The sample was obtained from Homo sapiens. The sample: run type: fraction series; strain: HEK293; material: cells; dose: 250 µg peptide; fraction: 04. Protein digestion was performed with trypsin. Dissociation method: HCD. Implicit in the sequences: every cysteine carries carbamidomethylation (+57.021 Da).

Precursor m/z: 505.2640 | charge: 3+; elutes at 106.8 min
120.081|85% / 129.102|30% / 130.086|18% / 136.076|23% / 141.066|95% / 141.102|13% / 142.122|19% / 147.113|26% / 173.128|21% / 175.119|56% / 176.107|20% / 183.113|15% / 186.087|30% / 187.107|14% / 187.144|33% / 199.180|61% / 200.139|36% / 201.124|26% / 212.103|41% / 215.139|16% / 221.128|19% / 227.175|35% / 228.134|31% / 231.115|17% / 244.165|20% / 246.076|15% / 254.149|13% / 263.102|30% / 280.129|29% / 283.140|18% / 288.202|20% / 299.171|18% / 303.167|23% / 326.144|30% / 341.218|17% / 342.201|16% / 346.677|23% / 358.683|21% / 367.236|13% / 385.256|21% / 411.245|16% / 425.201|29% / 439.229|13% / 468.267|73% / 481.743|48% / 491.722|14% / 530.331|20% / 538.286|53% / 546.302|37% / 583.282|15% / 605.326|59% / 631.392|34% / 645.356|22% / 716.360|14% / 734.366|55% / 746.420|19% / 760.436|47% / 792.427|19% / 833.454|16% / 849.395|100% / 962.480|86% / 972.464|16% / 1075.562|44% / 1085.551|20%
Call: (+43.01)-PANILLDEHGHVR (very high, 99%)
Monoisotopic mass: 1512.7797 Da
Precursor error: -6.3 ppm
Bond coverage: 11 of 12
Protein: Beta-adrenergic receptor kinase 1 (GRK2, P25098)
Species: Homo sapiens
Precursor neutral mass: 1512.770 Da
Order taken from the database: H11-V12
Labelled peaks: 849.395 -> y7+ | 141.066 -> b1+ | 962.480 -> y8+ | 468.267 -> y4+ | 199.180 -> int(IL-CO) | 605.326 -> y5+ | 175.119 -> y1+ | 734.366 -> y6+ | 538.286 -> y9++ | 481.743 -> y8++ | 1075.562 -> y9+ | 212.103 -> b2+ | 200.139 -> int(NI-CO) | 227.175 -> int(IL) | 228.134 -> int(NI) | 326.144 -> b3+ | 186.087 -> int(AN) | 425.201 -> y7++ | 303.167 -> y5++ | 358.683 -> y6-H2O++ | 299.171 -> int(ANI) | 341.218 -> int(NIL) | 411.245 -> y3+ | 342.201 -> int(LLD) | 716.360 -> y6-H2O+ | 439.229 -> b4+